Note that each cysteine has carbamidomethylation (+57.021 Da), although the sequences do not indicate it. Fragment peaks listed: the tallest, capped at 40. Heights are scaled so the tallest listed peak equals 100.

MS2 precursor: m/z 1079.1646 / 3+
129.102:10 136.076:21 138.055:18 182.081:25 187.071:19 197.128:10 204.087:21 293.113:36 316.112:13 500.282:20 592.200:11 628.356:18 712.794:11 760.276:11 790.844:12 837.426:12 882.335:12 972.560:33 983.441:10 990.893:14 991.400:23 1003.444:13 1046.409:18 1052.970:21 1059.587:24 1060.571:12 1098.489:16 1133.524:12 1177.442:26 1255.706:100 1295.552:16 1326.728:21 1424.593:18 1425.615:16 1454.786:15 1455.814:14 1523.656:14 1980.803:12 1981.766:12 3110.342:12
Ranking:
  RCCDPEDLMSSDDTVQAPVSPYVLPEVR (prob. 0.90)
PTMs: only the fixed ones | Molecular formula: C135H215N37O49S3 | Monoisotopic mass: 3234.4631 Da | Matched intensity: 50% | Backbone bonds with an ion: 9 of 27 | Source protein: Complement C1q tumor necrosis factor-related protein 6 (C1qtnf6, Q6IR41) | Protein positions: 46-73
Annotation: 136.076: imm Y, 197.128: internal-PV, 500.282: y4, 592.200: b4, 628.356: y11++, 882.335: b15-H2O++, 972.560: y8, 990.893: b17++, 991.400: b17++ iso1, 1046.409: b8, 1059.587: y9, 1177.442: b9, 1255.706: y11, 1326.728: y12, 1454.786: y13, 1980.803: b17

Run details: Sample from Mus musculus. Nuclear/cytoplasmic protein kit extraction, sonication, acetone precipitation, trypsin digestion, DTT/IAA; nanoLC (EASY-nLC 1200, 25 cm C18, 90 min gradient) on Orbitrap Exploris 480 with FAIMS (-45/-65 V), DDA top-25 HCD. Protease for the digest: trypsin. Mass spectrometer Orbitrap Exploris 480, fragmentation HCD.